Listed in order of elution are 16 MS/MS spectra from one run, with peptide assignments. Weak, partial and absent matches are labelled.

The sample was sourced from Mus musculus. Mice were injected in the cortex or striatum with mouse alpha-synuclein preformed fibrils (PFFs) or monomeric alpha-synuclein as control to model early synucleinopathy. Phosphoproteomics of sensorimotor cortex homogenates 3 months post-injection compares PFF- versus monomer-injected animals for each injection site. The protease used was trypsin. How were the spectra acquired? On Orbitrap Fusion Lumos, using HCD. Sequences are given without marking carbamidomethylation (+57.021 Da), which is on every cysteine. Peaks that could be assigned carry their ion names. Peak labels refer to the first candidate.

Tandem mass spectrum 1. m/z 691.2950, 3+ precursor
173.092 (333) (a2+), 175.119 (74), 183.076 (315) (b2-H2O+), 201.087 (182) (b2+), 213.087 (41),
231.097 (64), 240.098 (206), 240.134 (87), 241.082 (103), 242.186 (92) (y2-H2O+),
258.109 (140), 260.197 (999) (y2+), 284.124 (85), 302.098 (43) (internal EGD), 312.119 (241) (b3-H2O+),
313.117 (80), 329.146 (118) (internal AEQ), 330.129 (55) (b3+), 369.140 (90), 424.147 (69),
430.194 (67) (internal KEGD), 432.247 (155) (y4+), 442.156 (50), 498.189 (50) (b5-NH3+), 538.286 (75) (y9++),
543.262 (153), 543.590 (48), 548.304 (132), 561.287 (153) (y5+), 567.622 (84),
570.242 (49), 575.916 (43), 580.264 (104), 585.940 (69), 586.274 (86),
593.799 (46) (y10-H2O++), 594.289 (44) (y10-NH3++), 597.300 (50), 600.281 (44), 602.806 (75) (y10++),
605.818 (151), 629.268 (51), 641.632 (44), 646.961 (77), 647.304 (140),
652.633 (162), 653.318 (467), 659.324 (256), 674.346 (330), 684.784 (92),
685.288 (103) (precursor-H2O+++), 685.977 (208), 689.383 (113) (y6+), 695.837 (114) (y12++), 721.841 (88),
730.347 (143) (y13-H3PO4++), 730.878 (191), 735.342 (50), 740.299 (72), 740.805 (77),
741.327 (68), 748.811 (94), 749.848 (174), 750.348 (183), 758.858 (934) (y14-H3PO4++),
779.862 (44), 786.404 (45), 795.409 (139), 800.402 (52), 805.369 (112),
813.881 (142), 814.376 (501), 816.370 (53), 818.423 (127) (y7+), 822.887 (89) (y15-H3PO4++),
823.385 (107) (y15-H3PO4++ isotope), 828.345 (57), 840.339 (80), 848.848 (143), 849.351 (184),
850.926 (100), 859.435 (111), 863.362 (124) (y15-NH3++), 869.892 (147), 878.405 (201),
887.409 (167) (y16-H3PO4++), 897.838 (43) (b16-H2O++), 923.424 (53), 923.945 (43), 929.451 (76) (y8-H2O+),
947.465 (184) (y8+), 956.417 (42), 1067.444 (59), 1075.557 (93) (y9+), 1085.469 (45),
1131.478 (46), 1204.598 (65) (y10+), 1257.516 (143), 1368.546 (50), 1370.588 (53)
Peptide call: EAEQGS(ph)GEEKEEKEGDLK
Estimated probability: 99%
Formula: C80H131N22O40P
Mass error: +0.1 ppm
Measured neutral mass: 2070.863 Da

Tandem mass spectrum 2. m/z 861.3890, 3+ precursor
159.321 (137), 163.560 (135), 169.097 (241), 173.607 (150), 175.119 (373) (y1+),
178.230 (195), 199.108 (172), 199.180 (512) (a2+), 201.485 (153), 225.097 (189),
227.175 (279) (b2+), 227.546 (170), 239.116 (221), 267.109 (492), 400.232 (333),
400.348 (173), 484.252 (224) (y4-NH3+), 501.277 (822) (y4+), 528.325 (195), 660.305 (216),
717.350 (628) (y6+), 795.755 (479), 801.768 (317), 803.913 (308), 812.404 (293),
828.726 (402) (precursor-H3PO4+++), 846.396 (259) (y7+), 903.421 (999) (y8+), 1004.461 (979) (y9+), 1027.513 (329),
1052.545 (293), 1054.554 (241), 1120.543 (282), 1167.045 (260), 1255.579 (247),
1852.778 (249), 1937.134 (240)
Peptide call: IISS(ph)HGCKVDNSSLTGESEPQTR
Estimated probability: 30%
Could also be: IIS(ph)SHGCKVDNSSLTGESEPQTR [20%]; IISSHGCKVDNS(ph)SLTGESEPQTR [20%]; IISSHGCKVDNSS(ph)LTGESEPQTR [20%]
Measured neutral mass: 2581.145 Da

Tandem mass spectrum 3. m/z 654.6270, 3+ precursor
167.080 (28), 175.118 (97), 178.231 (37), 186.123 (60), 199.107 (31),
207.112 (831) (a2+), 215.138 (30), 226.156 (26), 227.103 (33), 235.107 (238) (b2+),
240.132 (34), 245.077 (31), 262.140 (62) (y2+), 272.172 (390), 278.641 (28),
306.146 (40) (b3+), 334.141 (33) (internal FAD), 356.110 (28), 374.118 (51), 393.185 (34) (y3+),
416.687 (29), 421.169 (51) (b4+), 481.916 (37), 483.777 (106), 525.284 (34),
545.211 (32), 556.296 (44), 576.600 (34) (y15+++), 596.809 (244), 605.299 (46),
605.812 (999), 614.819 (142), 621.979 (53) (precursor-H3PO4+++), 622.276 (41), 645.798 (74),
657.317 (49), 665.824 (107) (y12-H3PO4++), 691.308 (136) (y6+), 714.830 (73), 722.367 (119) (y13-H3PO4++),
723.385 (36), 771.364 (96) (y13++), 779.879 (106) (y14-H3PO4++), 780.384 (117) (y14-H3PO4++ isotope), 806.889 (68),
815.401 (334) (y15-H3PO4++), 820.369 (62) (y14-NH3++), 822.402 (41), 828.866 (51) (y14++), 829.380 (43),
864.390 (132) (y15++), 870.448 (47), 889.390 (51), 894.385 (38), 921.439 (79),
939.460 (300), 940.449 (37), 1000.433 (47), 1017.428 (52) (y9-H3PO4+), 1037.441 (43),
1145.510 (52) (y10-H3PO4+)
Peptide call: SFADIGKKQS(ph)EPNSMDK
Estimated probability: 99%
Formula: C79H129N22O32PS
Mass error: -0.5 ppm
Measured neutral mass: 1960.859 Da

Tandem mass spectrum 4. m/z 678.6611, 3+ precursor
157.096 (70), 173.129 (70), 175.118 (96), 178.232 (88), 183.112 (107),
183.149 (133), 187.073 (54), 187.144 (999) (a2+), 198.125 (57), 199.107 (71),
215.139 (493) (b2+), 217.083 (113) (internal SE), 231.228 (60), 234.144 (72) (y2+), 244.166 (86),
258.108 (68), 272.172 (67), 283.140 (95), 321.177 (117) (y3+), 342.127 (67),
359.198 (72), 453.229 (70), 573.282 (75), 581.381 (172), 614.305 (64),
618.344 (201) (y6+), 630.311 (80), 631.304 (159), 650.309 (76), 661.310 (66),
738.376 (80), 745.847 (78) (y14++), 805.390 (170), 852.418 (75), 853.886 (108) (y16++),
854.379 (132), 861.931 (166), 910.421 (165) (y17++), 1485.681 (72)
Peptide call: TLLSETSSQSSKS(ph)PSLSSK
Estimated probability: 50%
Could also be: TLLSETSSQSS(ph)KSPSLSSK [10%]; TLLSETSSQS(ph)SKSPSLSSK [10%]; TLLSETSS(ph)QSSKSPSLSSK [5%]
Measured neutral mass: 2032.961 Da

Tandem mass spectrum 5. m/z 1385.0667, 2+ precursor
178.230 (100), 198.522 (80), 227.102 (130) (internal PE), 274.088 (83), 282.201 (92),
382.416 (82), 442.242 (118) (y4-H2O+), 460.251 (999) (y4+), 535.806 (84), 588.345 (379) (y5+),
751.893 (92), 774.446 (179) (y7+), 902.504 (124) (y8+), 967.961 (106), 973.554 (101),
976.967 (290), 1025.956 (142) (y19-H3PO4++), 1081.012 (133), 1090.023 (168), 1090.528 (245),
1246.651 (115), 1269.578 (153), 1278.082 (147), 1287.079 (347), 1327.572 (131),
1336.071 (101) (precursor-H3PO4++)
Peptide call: GYSSPEPDIQDS(ph)S(ph)GSEAQSVKPSTR
Estimated probability: 25%
Could also be: GYSS(ph)PEPDIQDS(ph)SGSEAQSVKPSTR [10%]; GYSSPEPDIQDS(ph)SGS(ph)EAQSVKPSTR [10%]; GYSS(ph)PEPDIQDSS(ph)GSEAQSVKPSTR [10%]
Measured neutral mass: 2768.119 Da

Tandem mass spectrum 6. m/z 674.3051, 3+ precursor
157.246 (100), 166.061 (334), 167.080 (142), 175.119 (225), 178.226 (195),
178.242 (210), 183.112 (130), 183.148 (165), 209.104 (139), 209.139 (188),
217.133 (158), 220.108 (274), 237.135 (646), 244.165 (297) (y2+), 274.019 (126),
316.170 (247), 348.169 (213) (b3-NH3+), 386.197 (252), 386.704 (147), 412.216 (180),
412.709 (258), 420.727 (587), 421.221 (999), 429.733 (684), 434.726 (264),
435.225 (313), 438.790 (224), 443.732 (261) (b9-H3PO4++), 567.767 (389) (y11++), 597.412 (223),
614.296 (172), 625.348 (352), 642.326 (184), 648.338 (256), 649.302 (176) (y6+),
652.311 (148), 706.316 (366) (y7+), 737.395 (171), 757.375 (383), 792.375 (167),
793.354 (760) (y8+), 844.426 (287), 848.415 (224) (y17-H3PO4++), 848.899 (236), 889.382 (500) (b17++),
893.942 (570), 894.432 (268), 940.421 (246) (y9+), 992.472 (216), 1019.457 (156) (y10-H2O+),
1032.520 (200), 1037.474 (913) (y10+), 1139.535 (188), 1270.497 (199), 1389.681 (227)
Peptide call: QVHAGNLS(ph)PPFSGGSTCPK
Estimated probability: 90%
Formula: C83H130N25O30PS
Mass error: +3.0 ppm
Measured neutral mass: 2019.893 Da

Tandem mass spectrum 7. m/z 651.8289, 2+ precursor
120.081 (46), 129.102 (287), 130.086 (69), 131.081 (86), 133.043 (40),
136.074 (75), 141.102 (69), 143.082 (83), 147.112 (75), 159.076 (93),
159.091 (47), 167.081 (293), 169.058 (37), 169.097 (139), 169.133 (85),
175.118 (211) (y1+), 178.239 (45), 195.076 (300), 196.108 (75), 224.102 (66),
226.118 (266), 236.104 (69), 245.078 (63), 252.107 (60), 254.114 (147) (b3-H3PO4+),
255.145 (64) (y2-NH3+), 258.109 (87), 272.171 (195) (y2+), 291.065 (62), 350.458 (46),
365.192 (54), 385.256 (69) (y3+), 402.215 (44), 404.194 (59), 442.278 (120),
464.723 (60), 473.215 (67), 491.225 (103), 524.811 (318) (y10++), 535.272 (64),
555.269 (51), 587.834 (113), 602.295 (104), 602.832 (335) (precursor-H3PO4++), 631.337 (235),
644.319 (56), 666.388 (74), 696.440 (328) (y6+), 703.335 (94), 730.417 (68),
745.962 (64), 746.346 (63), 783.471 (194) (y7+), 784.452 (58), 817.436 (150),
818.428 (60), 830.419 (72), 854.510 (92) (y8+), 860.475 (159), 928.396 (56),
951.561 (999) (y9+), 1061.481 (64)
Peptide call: SS(ph)PPASPTIIPR
Estimated probability: 85%
Could also be: S(ph)SPPASPTIIPR [15%]
Formula: C54H92N15O20P
Mass error: +4.0 ppm
Measured neutral mass: 1301.643 Da

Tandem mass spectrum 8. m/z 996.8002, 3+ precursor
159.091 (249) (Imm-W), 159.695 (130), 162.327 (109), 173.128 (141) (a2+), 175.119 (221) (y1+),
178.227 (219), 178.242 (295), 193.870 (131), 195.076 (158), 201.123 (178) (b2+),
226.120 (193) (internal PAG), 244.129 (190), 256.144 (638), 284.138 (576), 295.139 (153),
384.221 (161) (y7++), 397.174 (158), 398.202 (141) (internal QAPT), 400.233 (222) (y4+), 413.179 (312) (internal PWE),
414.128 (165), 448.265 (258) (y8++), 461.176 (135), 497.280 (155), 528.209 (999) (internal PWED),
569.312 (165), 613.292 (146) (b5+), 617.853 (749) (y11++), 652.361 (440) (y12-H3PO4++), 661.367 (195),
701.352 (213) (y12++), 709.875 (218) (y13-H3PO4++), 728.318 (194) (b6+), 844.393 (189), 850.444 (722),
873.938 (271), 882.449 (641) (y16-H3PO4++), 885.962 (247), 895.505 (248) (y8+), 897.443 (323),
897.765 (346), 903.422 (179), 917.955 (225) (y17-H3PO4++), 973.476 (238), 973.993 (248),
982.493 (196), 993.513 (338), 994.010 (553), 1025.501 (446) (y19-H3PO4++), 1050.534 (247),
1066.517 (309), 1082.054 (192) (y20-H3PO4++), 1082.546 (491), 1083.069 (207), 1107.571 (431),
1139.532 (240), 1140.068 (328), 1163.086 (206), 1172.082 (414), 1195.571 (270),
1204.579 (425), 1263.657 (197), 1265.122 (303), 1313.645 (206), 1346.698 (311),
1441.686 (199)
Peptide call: LSPWEDLSQAPTM(ox)DS(ph)PLEKNPRPAGR
Estimated probability: 99%
Formula: C125H199N36O45PS
Mass error: -2.0 ppm
Measured neutral mass: 2987.379 Da

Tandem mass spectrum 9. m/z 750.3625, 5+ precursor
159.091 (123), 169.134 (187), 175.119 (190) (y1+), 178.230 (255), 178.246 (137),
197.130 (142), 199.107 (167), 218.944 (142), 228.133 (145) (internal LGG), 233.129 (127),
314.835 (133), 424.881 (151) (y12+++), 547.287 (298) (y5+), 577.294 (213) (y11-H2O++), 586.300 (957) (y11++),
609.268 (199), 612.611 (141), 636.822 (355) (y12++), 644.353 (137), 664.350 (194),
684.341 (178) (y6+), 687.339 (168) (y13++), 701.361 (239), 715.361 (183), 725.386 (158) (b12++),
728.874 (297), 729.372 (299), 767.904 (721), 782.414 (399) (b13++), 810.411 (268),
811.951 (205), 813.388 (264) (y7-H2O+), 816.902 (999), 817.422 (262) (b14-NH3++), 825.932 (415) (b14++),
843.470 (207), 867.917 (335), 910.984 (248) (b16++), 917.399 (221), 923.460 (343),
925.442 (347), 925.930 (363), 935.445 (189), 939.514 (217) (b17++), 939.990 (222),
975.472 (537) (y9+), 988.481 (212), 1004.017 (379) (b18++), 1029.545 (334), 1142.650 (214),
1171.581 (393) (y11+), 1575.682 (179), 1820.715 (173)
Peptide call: LKDMELAHRELLNSLGGESS(ph)GGTTPVGSFHTEAAR
Estimated probability: 40%
Could also be: LKDMELAHRELLNSLGGES(ph)SGGTTPVGSFHTEAAR [35%]; LKDMELAHRELLNSLGGESSGGTT(ph)PVGSFHTEAAR [10%]
Measured neutral mass: 3746.776 Da

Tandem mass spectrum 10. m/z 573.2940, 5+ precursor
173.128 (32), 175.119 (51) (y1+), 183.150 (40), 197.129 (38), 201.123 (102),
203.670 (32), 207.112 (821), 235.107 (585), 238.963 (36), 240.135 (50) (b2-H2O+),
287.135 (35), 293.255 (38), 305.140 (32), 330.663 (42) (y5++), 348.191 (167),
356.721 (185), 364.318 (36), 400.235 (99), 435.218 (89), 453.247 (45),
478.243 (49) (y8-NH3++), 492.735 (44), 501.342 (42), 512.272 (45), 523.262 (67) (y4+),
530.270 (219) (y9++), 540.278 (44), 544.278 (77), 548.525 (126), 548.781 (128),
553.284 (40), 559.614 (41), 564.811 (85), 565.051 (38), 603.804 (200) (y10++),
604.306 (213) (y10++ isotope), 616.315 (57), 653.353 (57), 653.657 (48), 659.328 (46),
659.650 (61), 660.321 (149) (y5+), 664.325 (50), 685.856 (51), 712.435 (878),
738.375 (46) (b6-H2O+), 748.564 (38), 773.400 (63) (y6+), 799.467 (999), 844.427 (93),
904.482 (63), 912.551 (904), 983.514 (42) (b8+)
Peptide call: EKQQELVQKEESTVFSQAIHYANR
Estimated probability: 90%
Formula: C124H196N36O42
Mass error: +1.0 ppm
Measured neutral mass: 2861.434 Da
Probable co-eluting peptide: SFLSPNQILK, 2+, precursor 573.83. Ions: b2+ = 235.107, b3+ = 348.191, y4+ = 501.342, y6+ = 712.435, y7+ = 799.467, y8+ = 912.551

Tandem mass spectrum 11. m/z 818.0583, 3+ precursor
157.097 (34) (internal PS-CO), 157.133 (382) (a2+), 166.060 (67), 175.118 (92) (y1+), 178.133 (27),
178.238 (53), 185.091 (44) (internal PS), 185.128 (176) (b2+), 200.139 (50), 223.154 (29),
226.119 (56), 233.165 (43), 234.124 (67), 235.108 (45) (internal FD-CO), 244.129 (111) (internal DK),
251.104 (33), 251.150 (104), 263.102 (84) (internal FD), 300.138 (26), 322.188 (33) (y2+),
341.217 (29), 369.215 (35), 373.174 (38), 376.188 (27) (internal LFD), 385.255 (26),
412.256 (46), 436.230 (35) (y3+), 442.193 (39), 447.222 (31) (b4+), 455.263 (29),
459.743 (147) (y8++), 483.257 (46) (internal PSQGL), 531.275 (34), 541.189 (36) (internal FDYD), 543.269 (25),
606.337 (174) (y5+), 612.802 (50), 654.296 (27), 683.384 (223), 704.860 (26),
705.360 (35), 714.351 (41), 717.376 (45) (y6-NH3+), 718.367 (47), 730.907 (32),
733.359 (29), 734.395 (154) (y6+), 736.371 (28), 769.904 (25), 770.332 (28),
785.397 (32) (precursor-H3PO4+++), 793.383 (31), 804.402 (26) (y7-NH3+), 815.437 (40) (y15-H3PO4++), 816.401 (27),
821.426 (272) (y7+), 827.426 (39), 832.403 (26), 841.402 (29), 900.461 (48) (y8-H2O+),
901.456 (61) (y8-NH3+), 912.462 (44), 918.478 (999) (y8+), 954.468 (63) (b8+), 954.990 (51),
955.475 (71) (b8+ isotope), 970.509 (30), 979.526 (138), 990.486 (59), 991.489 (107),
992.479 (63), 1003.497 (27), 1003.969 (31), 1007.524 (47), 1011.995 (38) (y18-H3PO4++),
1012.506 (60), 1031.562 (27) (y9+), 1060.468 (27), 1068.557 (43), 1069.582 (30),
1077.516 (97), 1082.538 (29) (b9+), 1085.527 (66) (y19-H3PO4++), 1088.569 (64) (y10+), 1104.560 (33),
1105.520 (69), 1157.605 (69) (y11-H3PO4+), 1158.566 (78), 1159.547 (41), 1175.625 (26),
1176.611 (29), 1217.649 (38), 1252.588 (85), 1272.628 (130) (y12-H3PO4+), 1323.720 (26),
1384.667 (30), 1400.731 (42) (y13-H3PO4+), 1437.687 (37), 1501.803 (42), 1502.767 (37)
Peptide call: ALFDYDKTKDS(ph)GLPSQGLNFR
Estimated probability: 98%
Formula: C106H163N28O37P
Mass error: +2.4 ppm
Measured neutral mass: 2451.153 Da

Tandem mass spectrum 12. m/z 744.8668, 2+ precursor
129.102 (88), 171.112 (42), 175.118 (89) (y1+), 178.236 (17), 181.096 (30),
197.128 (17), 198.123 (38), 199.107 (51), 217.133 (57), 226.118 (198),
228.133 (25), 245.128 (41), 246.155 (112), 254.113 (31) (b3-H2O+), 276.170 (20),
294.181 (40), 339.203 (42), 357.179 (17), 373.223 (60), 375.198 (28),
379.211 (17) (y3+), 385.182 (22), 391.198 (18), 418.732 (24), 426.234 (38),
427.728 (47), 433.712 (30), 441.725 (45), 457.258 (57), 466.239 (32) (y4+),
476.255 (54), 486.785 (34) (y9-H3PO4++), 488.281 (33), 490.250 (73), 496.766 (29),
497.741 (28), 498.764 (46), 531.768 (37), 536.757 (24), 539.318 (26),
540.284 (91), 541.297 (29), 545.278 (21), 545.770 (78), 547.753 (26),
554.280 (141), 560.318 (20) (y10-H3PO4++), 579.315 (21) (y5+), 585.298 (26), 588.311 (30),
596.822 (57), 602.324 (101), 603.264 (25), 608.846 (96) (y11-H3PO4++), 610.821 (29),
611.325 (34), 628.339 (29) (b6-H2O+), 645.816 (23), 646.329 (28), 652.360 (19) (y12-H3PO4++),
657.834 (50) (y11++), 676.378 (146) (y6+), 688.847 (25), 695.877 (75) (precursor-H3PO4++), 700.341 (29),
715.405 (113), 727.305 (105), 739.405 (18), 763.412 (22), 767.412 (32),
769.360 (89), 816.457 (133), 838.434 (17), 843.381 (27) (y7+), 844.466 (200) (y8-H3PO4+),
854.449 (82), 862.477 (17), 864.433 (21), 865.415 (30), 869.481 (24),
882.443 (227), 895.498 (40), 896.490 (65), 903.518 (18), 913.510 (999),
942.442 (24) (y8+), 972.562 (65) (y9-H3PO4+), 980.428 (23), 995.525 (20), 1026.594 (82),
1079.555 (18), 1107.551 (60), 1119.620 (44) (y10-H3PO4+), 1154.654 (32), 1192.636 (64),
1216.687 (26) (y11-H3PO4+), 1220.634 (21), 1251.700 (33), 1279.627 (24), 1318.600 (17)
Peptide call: SSPFKVS(ph)PLSFGR
Estimated probability: 99%
Formula: C65H102N17O21P
Mass error: +1.1 ppm
Measured neutral mass: 1487.719 Da

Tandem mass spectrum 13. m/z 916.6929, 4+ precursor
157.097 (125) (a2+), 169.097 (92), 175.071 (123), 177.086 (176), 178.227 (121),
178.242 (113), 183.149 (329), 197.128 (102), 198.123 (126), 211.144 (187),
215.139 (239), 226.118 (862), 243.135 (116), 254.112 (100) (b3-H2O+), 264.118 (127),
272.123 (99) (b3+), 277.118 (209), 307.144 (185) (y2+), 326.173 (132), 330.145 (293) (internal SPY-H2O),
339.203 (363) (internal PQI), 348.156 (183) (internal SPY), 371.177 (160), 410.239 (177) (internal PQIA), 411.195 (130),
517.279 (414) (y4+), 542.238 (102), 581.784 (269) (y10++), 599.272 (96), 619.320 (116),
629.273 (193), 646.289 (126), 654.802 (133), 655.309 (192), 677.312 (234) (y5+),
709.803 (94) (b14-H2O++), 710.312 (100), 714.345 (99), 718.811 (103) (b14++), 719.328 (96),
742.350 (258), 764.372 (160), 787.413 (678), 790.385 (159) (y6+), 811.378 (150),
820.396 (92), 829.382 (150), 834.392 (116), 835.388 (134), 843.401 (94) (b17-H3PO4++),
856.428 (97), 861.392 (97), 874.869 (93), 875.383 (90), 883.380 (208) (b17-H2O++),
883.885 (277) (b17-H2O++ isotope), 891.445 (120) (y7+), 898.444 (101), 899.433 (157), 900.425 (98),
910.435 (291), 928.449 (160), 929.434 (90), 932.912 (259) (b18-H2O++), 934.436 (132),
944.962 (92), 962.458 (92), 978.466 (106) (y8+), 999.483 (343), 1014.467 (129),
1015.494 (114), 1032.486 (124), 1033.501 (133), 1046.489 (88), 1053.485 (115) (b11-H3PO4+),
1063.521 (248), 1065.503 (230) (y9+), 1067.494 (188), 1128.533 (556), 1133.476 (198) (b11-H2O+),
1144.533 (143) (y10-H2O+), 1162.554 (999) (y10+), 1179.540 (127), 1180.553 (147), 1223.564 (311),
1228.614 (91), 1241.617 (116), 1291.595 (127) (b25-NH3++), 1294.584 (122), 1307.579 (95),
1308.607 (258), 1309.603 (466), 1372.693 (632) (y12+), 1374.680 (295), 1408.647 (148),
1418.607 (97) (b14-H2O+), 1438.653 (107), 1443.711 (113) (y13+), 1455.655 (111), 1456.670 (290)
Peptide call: SPSVS(ph)PDRGSTPTSPYSVPQIAPLPSSTLCPICK
Estimated probability: 55%
Could also be: S(ph)PSVSPDRGSTPTSPYSVPQIAPLPSSTLCPICK [15%]; SPSVSPDRGST(ph)PTSPYSVPQIAPLPSSTLCPICK [10%]; SPSVSPDRGS(ph)TPTSPYSVPQIAPLPSSTLCPICK [5%]
Measured neutral mass: 3662.742 Da
Probable co-eluting peptide: AYHEQLSVAEITNACFEPANQMVK, 3+, precursor 917.44. Ions: y5+ = 619.320, b6+ = 742.350, y7+ = 787.413, b7+ = 829.382, b8+ = 928.449, b9+ = 999.483, y9+ = 1063.521, b10+ = 1128.533, b11+ = 1241.617, y11+ = 1294.584

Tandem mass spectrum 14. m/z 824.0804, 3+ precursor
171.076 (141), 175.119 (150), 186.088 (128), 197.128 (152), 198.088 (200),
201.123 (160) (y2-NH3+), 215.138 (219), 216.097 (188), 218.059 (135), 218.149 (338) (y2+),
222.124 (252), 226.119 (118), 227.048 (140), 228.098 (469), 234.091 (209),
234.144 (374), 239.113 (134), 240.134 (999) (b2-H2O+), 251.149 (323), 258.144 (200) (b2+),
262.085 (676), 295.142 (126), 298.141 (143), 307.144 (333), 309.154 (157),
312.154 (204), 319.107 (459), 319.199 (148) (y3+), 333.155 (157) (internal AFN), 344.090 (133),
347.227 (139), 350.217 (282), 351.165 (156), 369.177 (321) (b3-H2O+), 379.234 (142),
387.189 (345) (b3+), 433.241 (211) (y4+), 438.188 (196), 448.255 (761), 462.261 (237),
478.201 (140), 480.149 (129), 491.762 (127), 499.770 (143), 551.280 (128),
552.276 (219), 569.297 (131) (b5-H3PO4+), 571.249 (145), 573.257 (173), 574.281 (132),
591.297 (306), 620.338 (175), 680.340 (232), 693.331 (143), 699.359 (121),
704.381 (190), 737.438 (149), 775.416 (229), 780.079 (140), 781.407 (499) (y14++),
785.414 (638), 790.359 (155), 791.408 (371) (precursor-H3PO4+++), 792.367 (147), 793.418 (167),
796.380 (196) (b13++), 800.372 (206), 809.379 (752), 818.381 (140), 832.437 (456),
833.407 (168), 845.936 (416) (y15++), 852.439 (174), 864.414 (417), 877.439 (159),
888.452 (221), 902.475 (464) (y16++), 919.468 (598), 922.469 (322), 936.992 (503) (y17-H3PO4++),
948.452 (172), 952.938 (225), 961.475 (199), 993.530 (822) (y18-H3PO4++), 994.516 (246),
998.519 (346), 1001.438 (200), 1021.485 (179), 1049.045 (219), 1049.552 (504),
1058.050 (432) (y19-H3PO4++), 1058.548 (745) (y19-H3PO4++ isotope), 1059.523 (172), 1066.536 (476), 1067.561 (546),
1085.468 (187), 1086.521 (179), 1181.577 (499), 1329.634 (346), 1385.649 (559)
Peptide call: EKELS(ph)IELANIRDEVAFNTAK
Estimated probability: 99%
Formula: C104H173N28O39P
Mass error: +1.7 ppm
Measured neutral mass: 2469.219 Da
Probable co-eluting peptide: TCGFDFSGALEDISK, 2+, precursor 823.88. Ions: y2+ = 234.144, b2+ = 262.085, b3+ = 319.107, y3+ = 347.227, y5+ = 591.297, y6+ = 704.381, y7+ = 775.416, y8+ = 832.437, y9+ = 919.468, y10+ = 1066.536, y13+ = 1385.649

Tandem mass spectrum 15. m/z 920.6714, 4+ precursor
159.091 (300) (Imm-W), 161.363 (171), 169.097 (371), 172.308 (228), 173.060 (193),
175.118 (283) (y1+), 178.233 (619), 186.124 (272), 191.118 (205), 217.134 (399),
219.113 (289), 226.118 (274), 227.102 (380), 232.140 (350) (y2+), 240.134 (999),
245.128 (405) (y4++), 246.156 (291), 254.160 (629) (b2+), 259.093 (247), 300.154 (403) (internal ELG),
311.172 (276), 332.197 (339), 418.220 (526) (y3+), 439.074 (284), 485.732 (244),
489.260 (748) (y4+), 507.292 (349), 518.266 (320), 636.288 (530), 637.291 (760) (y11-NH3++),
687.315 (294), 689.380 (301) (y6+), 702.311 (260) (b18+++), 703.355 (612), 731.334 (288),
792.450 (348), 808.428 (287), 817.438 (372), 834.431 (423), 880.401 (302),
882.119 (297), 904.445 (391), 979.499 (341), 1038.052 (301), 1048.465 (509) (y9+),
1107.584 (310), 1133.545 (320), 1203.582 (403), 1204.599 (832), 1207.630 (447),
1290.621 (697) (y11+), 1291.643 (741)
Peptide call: RPHSLSIT(ph)PEAFDSDEELGDILEEDDSLAWGR
Estimated probability: 50%
Could also be: RPHSLS(ph)ITPEAFDSDEELGDILEEDDSLAWGR [20%]; RPHS(ph)LSITPEAFDSDEELGDILEEDDSLAWGR [15%]
Measured neutral mass: 3678.656 Da

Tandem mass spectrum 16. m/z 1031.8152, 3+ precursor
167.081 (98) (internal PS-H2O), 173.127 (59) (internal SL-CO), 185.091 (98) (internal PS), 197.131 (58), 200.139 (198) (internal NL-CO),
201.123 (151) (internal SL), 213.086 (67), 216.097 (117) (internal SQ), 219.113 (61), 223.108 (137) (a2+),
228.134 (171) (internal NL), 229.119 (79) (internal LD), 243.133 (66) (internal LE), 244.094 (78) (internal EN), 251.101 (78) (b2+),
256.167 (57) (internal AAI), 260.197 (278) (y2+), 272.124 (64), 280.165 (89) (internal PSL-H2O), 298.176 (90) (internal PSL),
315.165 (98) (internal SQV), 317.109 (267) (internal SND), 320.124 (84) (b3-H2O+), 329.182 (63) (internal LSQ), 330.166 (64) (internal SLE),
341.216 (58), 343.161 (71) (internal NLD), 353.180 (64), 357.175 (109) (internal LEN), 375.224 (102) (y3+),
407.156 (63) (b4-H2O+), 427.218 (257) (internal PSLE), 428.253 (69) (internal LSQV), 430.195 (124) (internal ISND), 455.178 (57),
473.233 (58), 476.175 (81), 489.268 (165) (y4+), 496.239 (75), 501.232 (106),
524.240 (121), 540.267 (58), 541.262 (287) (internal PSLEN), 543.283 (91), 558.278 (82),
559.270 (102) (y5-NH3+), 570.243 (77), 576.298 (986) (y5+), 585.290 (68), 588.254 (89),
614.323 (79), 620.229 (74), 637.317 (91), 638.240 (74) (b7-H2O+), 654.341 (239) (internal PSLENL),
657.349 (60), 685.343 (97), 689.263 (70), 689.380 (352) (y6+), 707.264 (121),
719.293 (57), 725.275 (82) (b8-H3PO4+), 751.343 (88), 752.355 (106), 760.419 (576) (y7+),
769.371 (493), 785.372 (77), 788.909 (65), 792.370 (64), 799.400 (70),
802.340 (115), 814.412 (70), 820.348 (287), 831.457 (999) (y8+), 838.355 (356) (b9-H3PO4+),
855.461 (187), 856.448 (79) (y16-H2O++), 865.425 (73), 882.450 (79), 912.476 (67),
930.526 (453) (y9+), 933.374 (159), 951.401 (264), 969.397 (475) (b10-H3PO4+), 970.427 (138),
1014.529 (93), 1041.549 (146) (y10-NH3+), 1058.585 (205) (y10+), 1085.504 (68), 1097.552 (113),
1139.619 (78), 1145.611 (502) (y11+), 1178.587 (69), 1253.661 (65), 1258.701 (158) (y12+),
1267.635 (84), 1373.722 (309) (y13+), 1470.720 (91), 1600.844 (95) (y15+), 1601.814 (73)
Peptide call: SYSSSSGS(ph)LMPSLENLDLSQVAAISNDLK
Estimated probability: 25%
Could also be: SYS(ph)SSSGSLMPSLENLDLSQVAAISNDLK [15%]; SYSSSS(ph)GSLMPSLENLDLSQVAAISNDLK [15%]; SYSSS(ph)SGSLMPSLENLDLSQVAAISNDLK [15%]
Measured neutral mass: 3092.424 Da